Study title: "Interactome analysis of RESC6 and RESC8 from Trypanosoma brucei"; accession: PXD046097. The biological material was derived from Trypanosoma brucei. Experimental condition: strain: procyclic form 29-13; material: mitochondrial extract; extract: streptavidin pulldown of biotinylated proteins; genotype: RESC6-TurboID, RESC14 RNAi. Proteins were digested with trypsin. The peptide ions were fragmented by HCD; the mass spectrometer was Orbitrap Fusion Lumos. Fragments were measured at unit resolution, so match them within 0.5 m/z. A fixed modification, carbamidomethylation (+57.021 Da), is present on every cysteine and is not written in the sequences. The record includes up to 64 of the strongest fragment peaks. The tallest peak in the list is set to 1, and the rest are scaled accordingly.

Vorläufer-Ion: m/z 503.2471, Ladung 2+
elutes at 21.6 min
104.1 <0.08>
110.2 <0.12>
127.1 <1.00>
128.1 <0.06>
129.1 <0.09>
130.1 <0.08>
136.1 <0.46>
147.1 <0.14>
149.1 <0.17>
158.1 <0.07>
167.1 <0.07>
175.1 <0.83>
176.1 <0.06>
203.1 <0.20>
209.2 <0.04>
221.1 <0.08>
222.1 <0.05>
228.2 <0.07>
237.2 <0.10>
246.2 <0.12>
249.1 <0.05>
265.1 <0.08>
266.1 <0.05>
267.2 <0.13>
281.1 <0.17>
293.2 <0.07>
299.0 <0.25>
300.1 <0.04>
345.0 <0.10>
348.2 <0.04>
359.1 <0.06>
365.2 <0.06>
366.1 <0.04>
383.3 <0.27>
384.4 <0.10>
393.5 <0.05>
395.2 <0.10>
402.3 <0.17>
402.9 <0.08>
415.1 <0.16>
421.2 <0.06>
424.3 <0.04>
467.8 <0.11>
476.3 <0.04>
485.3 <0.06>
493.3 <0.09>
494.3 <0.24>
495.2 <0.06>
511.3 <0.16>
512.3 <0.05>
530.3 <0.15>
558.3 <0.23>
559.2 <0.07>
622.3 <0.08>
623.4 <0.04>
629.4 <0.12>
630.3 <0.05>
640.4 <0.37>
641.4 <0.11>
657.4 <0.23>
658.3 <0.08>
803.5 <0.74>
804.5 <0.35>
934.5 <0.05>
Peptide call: AMYEQHVK, 0.99
Calculated monoisotopic mass: 1004.4750 Da
Mass error: +4.7 ppm
Intensity explained: 51%
Backbone bonds with an ion: 7 of 7
Protein's organism: Trypanosoma brucei
Neutral mass: 1004.480 Da
Stretches of unproven order: none
Annotated peaks: {"a2": 175.1, "y6": 803.5, "immonium Y": 136.1, "y5": 640.4, "y6 M+1": 804.5, "y3": 383.3, "b2": 203.1, "y6^2": 402.3, "y4": 511.3, "y1": 147.1, "y2": 246.2, "immonium H": 110.2, "y7^2": 467.8, "y5 M+1": 641.4, "y3 M+1": 384.4, "y4-H2O": 493.3, "y1-H2O": 129.1, "y5-H2O": 622.3, "immonium M": 104.1, "y2-H2O": 228.2, "y3-H2O": 365.2, "y4 M+1": 512.3, "y7": 934.5, "b3-H2O": 348.2}